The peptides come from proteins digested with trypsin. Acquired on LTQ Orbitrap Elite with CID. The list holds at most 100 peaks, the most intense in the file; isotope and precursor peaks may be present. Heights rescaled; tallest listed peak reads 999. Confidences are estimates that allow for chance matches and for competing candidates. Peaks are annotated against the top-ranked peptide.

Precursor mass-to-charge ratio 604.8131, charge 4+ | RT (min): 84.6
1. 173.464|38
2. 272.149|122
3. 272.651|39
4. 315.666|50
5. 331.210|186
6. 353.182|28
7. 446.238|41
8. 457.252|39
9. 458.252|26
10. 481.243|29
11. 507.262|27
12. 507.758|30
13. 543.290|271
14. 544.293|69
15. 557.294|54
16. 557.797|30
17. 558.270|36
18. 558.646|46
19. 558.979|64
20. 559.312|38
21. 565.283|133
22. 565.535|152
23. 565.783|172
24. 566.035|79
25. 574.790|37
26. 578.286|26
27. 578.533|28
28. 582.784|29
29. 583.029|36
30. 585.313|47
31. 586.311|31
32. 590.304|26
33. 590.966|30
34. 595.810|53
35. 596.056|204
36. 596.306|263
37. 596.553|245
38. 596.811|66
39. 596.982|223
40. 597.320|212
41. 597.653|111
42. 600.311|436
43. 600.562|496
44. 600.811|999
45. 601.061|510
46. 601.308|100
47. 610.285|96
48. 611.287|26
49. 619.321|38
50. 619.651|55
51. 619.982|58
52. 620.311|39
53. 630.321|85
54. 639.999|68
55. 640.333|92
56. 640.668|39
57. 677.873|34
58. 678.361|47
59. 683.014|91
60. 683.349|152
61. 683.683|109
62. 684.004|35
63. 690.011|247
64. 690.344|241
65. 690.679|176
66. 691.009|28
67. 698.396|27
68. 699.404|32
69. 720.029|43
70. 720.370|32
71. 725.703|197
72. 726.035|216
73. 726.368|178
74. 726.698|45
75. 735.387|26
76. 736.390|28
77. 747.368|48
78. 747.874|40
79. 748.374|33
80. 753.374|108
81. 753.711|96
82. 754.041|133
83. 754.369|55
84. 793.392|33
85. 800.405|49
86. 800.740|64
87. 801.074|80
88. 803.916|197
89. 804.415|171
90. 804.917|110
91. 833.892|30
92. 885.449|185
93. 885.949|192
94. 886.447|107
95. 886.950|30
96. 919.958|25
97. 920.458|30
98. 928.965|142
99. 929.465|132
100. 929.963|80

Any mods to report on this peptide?
No modification to report.

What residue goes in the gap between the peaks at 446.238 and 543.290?
Peak-to-peak difference 97.052; matches proline (P), residue mass 97.053.

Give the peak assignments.
* 331.210 = y3 +GVR
* 446.238 = y4 +D
* 543.290 = y5 +P
* 272.149 = y5(2+)
* 630.321 = y6 +S
* 315.666 = y6(2+)
* 793.392 = y7 +Y
* 558.646 = y15(3+)
* 596.982 = y16(3+) +D
* 639.999 = y17(3+) +E
* 683.014 = y18(3+) +E
* 725.703 = y19(3+) +Q
* 596.306 = b15(3+)
* 353.182 = b3-17
* 481.243 = b4-18
* 610.285 = b5-18
* 747.368 = b13-17(2+)
* 803.916 = b14-17(2+)
* 885.449 = b15-17(2+)
* 928.965 = b16-17(2+)
* 600.311 = precursor-18(4+)
* 600.562 = precursor-17(4+)
* 272.651 = y5(2+)+i
* 544.293 = y5+i
* 558.979 = y15(3+)+i
* 559.312 = y15(3+)+2i
* 597.320 = y16(3+)+i
* 597.653 = y16(3+)+2i
* 600.811 = precursor-17(4+)+i
* 601.061 = precursor-17(4+)+2i
* 601.308 = precursor-17(4+)+3i
* 611.287 = b5-18+i
* 640.333 = y17(3+)+i
* 640.668 = y17(3+)+2i
* 683.349 = y18(3+)+i
* 683.683 = y18(3+)+2i
* 726.035 = y19(3+)+i
* 726.368 = y19(3+)+2i
* 726.698 = y19(3+)+3i
* 747.874 = b13-17(2+)+i
* 748.374 = b13-17(2+)+2i
* 804.415 = b14-17(2+)+i
* 804.917 = b14-17(2+)+2i
* 885.949 = b15-17(2+)+i
* 886.447 = b15-17(2+)+2i
* 886.950 = b15-17(2+)+3i
* 929.465 = b16-17(2+)+i
* 929.963 = b16-17(2+)+2i

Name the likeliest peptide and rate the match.
QLQEEDRGIDRVAIYSPDGVR
Confidence: confident, 99%
Next best: none close

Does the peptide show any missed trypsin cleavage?
The count is 2, after R7 and R11.